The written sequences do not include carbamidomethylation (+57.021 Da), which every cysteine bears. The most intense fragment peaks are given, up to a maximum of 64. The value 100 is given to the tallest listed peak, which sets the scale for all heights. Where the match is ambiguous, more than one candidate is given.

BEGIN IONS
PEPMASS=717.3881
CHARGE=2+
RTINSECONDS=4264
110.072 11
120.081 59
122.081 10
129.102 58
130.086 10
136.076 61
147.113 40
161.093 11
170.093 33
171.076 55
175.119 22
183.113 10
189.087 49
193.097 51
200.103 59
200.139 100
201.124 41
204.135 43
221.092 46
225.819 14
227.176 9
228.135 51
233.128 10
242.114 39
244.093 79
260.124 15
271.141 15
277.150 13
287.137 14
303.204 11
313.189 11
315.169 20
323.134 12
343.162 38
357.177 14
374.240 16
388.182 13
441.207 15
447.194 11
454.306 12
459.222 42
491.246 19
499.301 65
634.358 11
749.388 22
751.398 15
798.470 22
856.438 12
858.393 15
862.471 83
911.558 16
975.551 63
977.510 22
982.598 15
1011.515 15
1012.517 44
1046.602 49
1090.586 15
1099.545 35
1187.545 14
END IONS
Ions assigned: y1 +K 147.113; y2 +G 204.135; y3 +V 303.204; y4 +A 374.240; y6 +LM(+15.99) 634.358; y7 +D 749.388; y8 +L 862.471; y9 +I 975.551; y10 +A 1046.602; b2 +TS 189.087; b3 +A 260.124; b4 +Q 388.182; b5 +A 459.222; y1-H2O 129.102; y1-NH3 130.086; y8-CH4SO 798.470; y9-CH4SO 911.558; y10-CH4SO 982.598; b2-H2O 171.076; b3-H2O 242.114; b5-H2O 441.207; a2 161.093; AVG internal 228.135; AQA internal 271.141; SAQ internal 287.137; QAI internal 313.189; DLM(+15.99)A internal 447.194
Matches:
  TSAQAILDLM(+15.99)AVGK, 99%
PTMs: oxidation on M10
Calculated monoisotopic mass: 1432.7596 Da
Mass error: +1.5 ppm
Intensity explained: 44%
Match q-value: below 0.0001
Source protein: Uncharacterized protein (LOC101252256, A0A3Q7J365)
Residues: 464-477
Taxon: Solanum lycopersicum
Precursor neutral mass: 1432.762 Da
Residues whose order the peaks leave open: T1-S2, L9-M10

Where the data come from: Sample source (organism): Solanum lycopersicum. Enzyme: trypsin. Acquisition instrument: Q Exactive.